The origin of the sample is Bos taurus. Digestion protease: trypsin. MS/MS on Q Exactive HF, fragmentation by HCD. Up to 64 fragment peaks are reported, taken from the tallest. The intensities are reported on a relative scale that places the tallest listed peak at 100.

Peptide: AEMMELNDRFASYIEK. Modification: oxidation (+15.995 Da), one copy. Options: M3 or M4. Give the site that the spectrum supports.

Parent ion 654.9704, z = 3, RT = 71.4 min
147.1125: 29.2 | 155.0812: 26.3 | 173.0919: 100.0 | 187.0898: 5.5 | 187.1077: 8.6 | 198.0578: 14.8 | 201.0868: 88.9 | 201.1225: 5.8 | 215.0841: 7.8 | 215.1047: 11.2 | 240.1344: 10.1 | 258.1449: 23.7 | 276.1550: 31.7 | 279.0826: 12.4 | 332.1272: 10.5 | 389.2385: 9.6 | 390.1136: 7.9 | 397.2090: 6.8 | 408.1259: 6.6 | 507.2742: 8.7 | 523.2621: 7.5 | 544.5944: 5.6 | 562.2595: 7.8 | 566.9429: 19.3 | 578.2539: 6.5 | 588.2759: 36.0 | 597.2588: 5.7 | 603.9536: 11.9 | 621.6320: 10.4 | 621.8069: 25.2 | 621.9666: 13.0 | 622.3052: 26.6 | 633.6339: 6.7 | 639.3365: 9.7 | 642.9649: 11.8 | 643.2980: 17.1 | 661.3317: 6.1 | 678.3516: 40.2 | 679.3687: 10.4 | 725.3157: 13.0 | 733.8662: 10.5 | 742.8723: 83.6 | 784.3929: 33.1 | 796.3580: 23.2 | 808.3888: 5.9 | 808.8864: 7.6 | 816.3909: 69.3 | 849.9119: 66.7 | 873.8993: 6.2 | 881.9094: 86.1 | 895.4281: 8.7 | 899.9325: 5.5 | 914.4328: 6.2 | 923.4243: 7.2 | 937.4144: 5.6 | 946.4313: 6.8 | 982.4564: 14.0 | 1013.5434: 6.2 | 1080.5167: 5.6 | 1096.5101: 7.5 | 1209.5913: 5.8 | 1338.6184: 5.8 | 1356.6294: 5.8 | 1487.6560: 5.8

When tested against b3 at 332.1272 and y13(2+) at 816.3909, the placement at M4 holds and the placement at M3 does not. Result: site M4, AEMM(+15.99)ELNDRFASYIEK.

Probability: 98%
Fragment matches:
147.1125 → y1
276.1550 → y2
389.2385 → y3
639.3365 → y5
1013.5434 → y8
507.2742 → y8(2+)
621.8069 → y10(2+)
678.3516 → y11(2+)
742.8723 → y12(2+)
816.3909 → y13(2+)
544.5944 → y13(3+)
881.9094 → y14(2+)
588.2759 → y14(3+)
946.4313 → y15(2+)
201.0868 → b2
332.1272 → b3
258.1449 → y2-18
622.3052 → y5-17
733.8662 → y12-18(2+)
784.3929 → y13-64(2+)
849.9119 → y14-64(2+)
914.4328 → y15-64(2+)
173.0919 → a2
633.6339 → precursor-64(3+)
279.0826 → internal-MM(+15.99)
390.1136 → internal-EMM(+15.99)-18
408.1259 → internal-EMM(+15.99)